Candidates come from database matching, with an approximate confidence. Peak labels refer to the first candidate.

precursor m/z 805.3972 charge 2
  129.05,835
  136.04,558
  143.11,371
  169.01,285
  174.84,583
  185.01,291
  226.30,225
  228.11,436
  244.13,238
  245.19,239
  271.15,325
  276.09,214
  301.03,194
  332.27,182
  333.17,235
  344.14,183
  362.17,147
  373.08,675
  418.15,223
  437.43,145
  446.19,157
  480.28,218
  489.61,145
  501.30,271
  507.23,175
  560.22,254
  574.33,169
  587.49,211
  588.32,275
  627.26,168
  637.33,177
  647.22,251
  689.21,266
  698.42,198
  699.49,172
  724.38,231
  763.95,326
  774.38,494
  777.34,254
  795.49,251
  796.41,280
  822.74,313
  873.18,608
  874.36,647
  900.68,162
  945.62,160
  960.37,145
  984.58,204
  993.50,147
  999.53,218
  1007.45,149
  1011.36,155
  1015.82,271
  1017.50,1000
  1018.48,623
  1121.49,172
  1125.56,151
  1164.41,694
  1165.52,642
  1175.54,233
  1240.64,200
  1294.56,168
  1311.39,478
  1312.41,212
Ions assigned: 276.09 -> y2 +EK, 373.08 -> y3 +P, 501.30 -> y4 +Q, 588.32 -> y5 +S, 689.21 -> y6 +T, 873.18 -> y8 +PS, 437.43 -> y8^2, 960.37 -> y9 +S, 1017.50 -> y10 +G, 1164.41 -> y11 +F, 1311.39 -> y12 +F, 228.11 -> b3 +GIG, 446.19 -> b5 +AF, 129.05 -> y1-H2O, 1294.56 -> y12-NH3, 143.11 -> a2, 271.15 -> a4, 418.15 -> a5, 796.41 -> precursor-H2O^2, 1018.48 -> y10 13C, 1165.52 -> y11 13C, 1312.41 -> y12 13C
Possible identities: {"GIGAFFGSPSTSQPEK": "99%"}
Modified residues: none | Mass error: +0.9 ppm | Intensity explained: 47% | Organism: Xenopus laevis | Precursor neutral mass: 1608.780 Da

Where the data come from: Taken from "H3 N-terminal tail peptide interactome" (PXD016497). Biological source: Xenopus laevis. Experimental condition: material: egg extract; extract: biotinylated H3.3 N-terminal tail peptide pull-down, streptavidin beads. Protein digestion was performed with trypsin. Fragmentation: HCD; instrument: Orbitrap Fusion. Fragment m/z values are accurate only to about 0.5.